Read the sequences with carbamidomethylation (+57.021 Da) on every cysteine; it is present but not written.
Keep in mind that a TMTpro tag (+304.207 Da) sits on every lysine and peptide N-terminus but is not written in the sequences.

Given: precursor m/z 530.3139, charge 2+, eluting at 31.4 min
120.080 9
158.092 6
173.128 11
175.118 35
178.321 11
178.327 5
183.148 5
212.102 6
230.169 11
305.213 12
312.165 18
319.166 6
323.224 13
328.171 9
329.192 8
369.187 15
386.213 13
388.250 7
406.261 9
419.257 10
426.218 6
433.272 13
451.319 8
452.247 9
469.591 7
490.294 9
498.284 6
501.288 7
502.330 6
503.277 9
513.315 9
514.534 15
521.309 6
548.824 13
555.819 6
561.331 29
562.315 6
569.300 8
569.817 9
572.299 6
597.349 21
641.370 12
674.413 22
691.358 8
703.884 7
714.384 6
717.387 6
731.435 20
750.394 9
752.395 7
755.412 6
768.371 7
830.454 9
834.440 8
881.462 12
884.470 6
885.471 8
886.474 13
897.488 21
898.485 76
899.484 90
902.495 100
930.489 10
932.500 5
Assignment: NAALGPGR (99%)
Modified residues: only the fixed ones | Chemical formula: C39[13C]7H79N13[15N]2O13 | Bonds covered: 6 of 7 | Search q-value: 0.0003 | Source protein: N-myc proto-oncogene protein (MYCN, P04198) | Position in protein: 305-312
Fragment annotation:
120.080 9 n/a
158.092 6 y1-NH3
173.128 11 n/a
175.118 35 y1
178.321 11 n/a
178.327 5 n/a
183.148 5 n/a
212.102 6 internal GPG
230.169 11 n/a
305.213 12 tag ion
312.165 18 y3-NH3
319.166 6 n/a
323.224 13 n/a
328.171 9 n/a
329.192 8 y3
369.187 15 y4-NH3
386.213 13 y4
388.250 7 n/a
406.261 9 n/a
419.257 10 b1
426.218 6 n/a
433.272 13 n/a
451.319 8 n/a
452.247 9 n/a
469.591 7 n/a
490.294 9 b2
498.284 6 n/a
501.288 7 n/a
502.330 6 n/a
503.277 9 n/a
513.315 9 n/a
514.534 15 n/a
521.309 6 p-H2O++
548.824 13 n/a
555.819 6 n/a
561.331 29 b3
562.315 6 n/a
569.300 8 n/a
569.817 9 n/a
572.299 6 n/a
597.349 21 n/a
641.370 12 y7
674.413 22 b4
691.358 8 n/a
703.884 7 n/a
714.384 6 n/a
717.387 6 n/a
731.435 20 b5
750.394 9 n/a
752.395 7 n/a
755.412 6 n/a
768.371 7 n/a
830.454 9 n/a
834.440 8 n/a
881.462 12 n/a
884.470 6 n/a
885.471 8 n/a
886.474 13 n/a
897.488 21 n/a
898.485 76 n/a
899.484 90 n/a
902.495 100 n/a
930.489 10 n/a
932.500 5 n/a

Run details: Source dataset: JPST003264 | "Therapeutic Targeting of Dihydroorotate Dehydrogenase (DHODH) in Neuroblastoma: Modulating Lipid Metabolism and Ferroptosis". Sample organism: Homo sapiens. Proteolysis was carried out with trypsin. The peptide ions were fragmented by HCD; the mass spectrometer was Orbitrap Fusion Lumos.